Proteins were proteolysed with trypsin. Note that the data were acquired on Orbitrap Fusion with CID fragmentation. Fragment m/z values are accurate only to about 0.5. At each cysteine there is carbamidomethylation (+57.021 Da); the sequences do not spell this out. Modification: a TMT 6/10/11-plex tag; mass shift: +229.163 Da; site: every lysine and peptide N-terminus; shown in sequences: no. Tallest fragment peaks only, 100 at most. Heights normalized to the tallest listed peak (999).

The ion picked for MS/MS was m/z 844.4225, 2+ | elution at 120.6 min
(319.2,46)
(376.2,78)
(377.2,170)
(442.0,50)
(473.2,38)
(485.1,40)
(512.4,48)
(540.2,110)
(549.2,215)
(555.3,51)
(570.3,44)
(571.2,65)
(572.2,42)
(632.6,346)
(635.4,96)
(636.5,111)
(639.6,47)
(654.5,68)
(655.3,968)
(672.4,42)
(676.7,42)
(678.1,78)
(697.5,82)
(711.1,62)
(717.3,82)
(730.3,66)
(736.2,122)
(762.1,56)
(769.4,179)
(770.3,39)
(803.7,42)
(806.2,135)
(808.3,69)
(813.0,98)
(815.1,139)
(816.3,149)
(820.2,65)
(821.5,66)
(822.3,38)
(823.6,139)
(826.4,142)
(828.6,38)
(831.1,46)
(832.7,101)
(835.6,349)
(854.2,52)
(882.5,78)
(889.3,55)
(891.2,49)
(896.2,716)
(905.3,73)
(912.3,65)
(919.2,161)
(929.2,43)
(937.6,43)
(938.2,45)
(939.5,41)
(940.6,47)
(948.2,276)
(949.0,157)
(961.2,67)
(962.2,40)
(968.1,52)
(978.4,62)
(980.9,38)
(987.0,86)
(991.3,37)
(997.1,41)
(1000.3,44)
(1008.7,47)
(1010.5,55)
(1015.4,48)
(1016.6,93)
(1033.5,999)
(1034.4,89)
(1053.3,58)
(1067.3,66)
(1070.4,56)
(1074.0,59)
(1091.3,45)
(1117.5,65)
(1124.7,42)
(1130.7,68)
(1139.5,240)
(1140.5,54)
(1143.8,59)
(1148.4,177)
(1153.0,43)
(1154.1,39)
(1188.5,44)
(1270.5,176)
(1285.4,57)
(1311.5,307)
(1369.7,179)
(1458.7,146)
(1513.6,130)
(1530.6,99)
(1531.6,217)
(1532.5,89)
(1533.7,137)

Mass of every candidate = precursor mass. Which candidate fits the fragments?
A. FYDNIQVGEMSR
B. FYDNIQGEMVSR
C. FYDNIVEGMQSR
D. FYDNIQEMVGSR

D, that is, FYDNIQEMVGSR. Count the b and y ions that match: 13 for A, 14 for B, 11 for C and 18 for D.

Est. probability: 0.99
Annotated peaks: 1033.5 (y9), 655.3 (b3), 835.6 (precursor-H2O(2+)), 1311.5 (y11), 1139.5 (b7), 549.2 (y5), 1369.7 (b9), 769.4 (b4), 1148.4 (y10), 1270.5 (b8), 377.2 (b1), 806.2 (y7), 1513.6 (b11), 540.2 (b2), 1034.4 (y9 iso1), 882.5 (b5), 1010.5 (b6), 1140.5 (b7 iso1), 1015.4 (y9-H2O), 319.2 (y3), 770.3 (b4 iso1)